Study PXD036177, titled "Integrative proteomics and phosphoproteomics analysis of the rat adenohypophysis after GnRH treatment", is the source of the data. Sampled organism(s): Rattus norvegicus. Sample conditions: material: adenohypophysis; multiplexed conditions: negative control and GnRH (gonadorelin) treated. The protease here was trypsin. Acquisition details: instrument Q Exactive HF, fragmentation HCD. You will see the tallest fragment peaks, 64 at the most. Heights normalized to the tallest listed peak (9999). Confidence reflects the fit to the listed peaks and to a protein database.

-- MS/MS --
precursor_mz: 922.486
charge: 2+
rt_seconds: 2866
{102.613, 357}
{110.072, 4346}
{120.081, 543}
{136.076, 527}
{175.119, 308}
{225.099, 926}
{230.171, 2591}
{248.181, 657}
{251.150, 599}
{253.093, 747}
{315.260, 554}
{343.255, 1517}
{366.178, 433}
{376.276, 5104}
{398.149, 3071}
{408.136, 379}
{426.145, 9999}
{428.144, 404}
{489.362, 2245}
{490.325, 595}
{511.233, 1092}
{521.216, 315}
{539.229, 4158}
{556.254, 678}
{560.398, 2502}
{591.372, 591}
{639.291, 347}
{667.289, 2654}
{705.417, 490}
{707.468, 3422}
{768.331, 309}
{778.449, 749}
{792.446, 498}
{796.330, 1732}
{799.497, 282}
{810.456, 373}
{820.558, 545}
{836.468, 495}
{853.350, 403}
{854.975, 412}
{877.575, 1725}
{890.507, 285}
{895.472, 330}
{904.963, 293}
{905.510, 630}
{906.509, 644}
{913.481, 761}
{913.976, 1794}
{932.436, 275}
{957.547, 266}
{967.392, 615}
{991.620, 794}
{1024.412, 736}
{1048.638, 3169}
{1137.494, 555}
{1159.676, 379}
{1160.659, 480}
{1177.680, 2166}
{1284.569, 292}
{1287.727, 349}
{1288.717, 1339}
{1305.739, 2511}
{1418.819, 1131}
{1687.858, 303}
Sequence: (+42.01)-MDHLQEGNGIFALK(+229.16), secure
Mods: acetylation on the N-terminus and a TMT 6/10/11-plex tag on K14 | Elemental formula: C79[13C]4H131N20[15N]O24S | Calculated monoisotopic mass: 1842.9501 Da | Protein's organism: Rattus norvegicus | Observed mass: 1842.957 Da
Fragment matches:
426.145 b3+
376.276 y1+
110.072 imm. H
539.229 b4+
707.468 y4+
1048.638 y8+
398.149 a3+
667.289 b5+
230.171 intact tag
1305.739 y10+
560.398 y3+
489.362 y2+
1177.680 y9+
913.976 parent-NH3++
796.330 b6+
877.575 y6+
1288.717 y10-NH3+
1418.819 y11+
511.233 a4+
225.099 internal-DH-CO
991.620 y7+
913.481 parent-H2O++
778.449 y12++
253.093 internal-DH
1024.412 b9+
967.392 b8+
251.150 internal-HL
1137.494 b10+
820.558 y5+
120.081 imm. F
1160.659 y9-NH3+
366.178 internal-DHL
853.350 b7+
408.136 b3-H2O+
1159.676 y9-H2O+
1287.727 y10-H2O+
639.291 a5+
521.216 b4-H2O+
768.331 a6+
1284.569 b11+